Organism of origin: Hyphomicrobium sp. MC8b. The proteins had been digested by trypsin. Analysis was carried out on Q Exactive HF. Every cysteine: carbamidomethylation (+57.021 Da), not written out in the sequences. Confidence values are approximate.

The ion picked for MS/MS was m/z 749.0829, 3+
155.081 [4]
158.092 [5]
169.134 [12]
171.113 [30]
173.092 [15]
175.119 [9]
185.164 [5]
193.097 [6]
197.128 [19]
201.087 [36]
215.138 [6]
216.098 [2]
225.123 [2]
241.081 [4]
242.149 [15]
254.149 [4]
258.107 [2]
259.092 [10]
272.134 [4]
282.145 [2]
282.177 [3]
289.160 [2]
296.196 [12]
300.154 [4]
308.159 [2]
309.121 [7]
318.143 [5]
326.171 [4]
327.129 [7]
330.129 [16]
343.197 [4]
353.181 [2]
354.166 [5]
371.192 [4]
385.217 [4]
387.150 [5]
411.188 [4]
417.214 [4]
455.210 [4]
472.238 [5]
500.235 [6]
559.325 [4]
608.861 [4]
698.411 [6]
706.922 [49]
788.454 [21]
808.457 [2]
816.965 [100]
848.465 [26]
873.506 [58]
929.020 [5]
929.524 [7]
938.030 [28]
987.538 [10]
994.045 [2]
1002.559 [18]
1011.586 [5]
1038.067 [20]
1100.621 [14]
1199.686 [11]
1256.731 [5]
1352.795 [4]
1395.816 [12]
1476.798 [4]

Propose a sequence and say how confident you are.
AVAET[Formyl]IGYPVVIRPSYVLGGR
How sure: 0.90

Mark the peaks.
y1-NH3 (158.092), internal PV-CO (169.134), b2 (171.113), internal AE-CO (173.092), y1 (175.119), internal PV (197.128), internal AE (201.087), internal ET[Formyl]-H2O (241.081), b3 (242.149), internal ET[Formyl] (259.092), y3-NH3 (272.134), internal VAE-H2O (282.145), y3 (289.160), internal PVV (296.196), internal VAE (300.154), internal GYP (318.143), internal AET[Formyl] (330.129), a4 (343.197), b4-H2O (353.181), b4 (371.192), y4-NH3 (385.217), internal GYPV (417.214), a5 (472.238), b5 (500.235), y10^2 (559.325), y11^2 (608.861), y13-NH3^2 (698.411), y13^2 (706.922), y14^2 (788.454), y15-NH3^2 (808.457), y15^2 (816.965), y8 (848.465), y16^2 (873.506), y17-H2O^2 (929.020), y17-H2O^2+i (929.524), y17^2 (938.030), y9-NH3 (987.538), y18-NH3^2 (994.045), y19^2 (1038.067), y10-NH3 (1100.621), y11-NH3 (1199.686), y13-NH3 (1395.816)

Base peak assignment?
m/z 816.965 represents y15^2, namely the last 15 residues (GYPVVIRPSYVLGGR), charge 2+.

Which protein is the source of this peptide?
Carbamoyl phosphate synthase large chain (carB, N0B6J0, Hyphomicrobium denitrificans), residues 713 to 733.

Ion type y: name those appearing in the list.
y1, y3, y8, y10, y11, y13, y14, y15, y16, y17 and y19.

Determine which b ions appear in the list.
b2, b3, b4 and b5.